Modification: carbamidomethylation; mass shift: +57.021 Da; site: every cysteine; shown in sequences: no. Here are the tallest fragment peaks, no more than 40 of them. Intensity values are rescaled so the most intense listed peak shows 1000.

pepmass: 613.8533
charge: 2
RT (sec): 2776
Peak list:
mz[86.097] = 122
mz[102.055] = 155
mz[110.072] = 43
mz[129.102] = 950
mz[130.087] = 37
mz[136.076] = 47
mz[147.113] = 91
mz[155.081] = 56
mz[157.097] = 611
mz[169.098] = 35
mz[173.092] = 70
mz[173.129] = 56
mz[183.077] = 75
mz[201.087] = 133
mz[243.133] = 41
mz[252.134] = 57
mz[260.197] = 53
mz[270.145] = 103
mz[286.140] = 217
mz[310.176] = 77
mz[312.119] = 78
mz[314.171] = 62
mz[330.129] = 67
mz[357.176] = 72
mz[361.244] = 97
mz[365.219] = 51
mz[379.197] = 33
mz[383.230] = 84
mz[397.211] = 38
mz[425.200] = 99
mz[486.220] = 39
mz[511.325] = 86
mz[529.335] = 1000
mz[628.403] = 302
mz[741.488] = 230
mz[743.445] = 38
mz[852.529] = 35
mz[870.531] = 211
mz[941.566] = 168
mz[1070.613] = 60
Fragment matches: y1+ +K at 147.113, y2+ +L at 260.197, y3+ +T at 361.244, y5+ +PA at 529.335, y6+ +V at 628.403, y7+ +L at 741.488, y8+ +E at 870.531, y9+ +A at 941.566, y10+ +E at 1070.613, b2+ +GV at 157.097, b3+ +E at 286.140, b4+ +A at 357.176, b5+ +E at 486.220, y1-NH3+ at 130.087, y5-H2O+ at 511.325, a2+ at 129.102, int. AT-H2O at 155.081, int. PA at 169.098, int. AT at 173.092, int. EA-H2O at 183.077, int. EA at 201.087, int. EL at 243.133, int. PAT-H2O at 252.134, int. PAT at 270.145, int. EAE-H2O at 312.119, int. AEL at 314.171, int. EAE at 330.129, int. PATL at 383.230, immonium L/I at 86.097, immonium E at 102.055
ID: GVEAELVPATLK
P(correct): 0.99
Mods: none | Bonds covered: 9 of 11 | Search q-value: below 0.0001 | Residues whose order the peaks leave open: G1-V2, P8-A9

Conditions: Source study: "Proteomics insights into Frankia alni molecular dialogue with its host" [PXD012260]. The sample originates from Frankia alni ACN14a. Cleavage enzyme: trypsin. For these measurements the instrument was Q Exactive.